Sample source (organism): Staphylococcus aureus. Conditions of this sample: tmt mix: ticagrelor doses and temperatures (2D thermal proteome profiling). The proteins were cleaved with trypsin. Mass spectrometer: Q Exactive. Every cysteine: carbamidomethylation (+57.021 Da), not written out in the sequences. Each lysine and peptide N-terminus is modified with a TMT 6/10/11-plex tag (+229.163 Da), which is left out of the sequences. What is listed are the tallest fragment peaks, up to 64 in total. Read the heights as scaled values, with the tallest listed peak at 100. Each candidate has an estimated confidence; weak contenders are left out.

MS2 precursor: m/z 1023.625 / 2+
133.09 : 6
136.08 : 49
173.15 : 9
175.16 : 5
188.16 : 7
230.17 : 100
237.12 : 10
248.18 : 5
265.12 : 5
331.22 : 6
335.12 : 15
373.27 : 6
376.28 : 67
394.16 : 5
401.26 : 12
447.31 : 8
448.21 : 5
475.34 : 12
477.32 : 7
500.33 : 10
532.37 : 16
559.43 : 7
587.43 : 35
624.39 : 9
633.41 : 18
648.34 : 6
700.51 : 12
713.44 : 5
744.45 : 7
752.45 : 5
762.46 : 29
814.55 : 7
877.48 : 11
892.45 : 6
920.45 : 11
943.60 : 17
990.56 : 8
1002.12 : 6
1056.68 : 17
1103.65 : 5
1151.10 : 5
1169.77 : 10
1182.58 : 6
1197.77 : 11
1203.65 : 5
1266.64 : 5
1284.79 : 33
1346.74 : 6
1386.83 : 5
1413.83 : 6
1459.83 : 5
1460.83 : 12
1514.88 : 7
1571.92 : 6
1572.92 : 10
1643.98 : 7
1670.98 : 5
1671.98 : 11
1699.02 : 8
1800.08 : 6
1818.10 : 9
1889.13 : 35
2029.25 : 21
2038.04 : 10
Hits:
1. KINEIIDETGVK - 0.99
Formula: C83[13C]12H163N18[15N]3O27; Share of listed intensity explained: 55%; Bond coverage: 11 of 11; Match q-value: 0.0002; From protein: Polyribonucleotide nucleotidyltransferase (pnp, Q99UJ8); Protein's organism: Staphylococcus aureus; Neutral mass: 2045.235 Da
Marked peaks: 376.28 (y1), 475.34 (y2), 532.37 (y3), 633.41 (y4), 762.46 (y5), 877.48 (y6), 990.56 (y7), 1103.65 (y8), 1346.74 (y10), 1459.83 (y11), 587.43 (b1), 700.51 (b2), 814.55 (b3), 943.60 (b4), 1056.68 (b5), 1169.77 (b6), 1284.79 (b7), 1413.83 (b8), 1514.88 (b9), 1571.92 (b10), 1670.98 (b11), 744.45 (y5-H2O), 559.43 (a1), 230.17 (tag ion), 1572.92 (b10 iso1)